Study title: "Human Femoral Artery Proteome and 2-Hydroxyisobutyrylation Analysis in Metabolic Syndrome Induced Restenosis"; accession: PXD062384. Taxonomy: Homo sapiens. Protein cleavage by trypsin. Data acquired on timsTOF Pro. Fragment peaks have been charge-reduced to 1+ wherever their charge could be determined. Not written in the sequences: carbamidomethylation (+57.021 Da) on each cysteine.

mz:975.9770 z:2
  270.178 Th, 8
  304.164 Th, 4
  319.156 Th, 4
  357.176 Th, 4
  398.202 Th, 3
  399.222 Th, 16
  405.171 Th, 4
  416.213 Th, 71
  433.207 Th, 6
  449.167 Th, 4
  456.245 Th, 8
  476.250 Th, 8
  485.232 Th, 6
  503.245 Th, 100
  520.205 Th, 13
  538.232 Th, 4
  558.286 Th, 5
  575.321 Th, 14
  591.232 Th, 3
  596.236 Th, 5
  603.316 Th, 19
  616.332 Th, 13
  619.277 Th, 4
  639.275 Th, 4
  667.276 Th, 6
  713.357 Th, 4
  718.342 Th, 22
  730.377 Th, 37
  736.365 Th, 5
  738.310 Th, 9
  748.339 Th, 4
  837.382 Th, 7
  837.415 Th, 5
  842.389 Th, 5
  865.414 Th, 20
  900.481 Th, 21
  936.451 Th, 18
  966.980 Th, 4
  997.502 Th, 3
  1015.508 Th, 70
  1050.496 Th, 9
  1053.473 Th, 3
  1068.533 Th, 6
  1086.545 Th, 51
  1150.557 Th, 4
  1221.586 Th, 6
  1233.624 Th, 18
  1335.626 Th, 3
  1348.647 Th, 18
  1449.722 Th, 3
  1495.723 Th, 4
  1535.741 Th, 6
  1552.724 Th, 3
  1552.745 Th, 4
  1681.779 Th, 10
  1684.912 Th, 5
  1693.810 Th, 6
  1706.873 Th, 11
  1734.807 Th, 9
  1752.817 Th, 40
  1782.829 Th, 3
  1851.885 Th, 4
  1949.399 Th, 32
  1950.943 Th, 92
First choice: VVAEGFDFAN(+0.98)GINISPDGK (99%)
Modified residues: deamidation on N10
Elemental formula: C87H131N21O30
Monoisotopic mass: 1949.9371 Da
Precursor error: +1.2 ppm
Bonds covered: 15 of 18
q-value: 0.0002
Protein: Serum paraoxonase/arylesterase 1 (PON1, P27169)
Residues: 215-233
Organism: Homo sapiens
Neutral mass: 1949.939 Da
Order taken from the database: G11-I12, D17-K19
Annotation: 270.178 b3; 319.156 y3; 357.176 int VAEG; 398.202 y4-H2O; 399.222 b4; 416.213 y4; 449.167 int EGFD; 456.245 b5; 485.232 y5-H2O; 503.245 y5; 575.321 a6; 603.316 b6; 616.332 y6; 713.357 y7-NH3; 718.342 b7; 730.377 y7; 837.415 a8; 865.414 b8; 900.481 y9; 936.451 b9; 966.980 precursor-H2O²⁺; 997.502 y10-H2O; 1015.508 y10; 1068.533 y11-H2O; 1086.545 y11; 1221.586 b12; 1233.624 y12; 1335.626 b13; 1348.647 y13; 1495.723 y14; 1535.741 b15; 1552.724 y15; 1681.779 y16; 1734.807 y17-H2O; 1752.817 y17; 1851.885 y18; 1950.943 precursor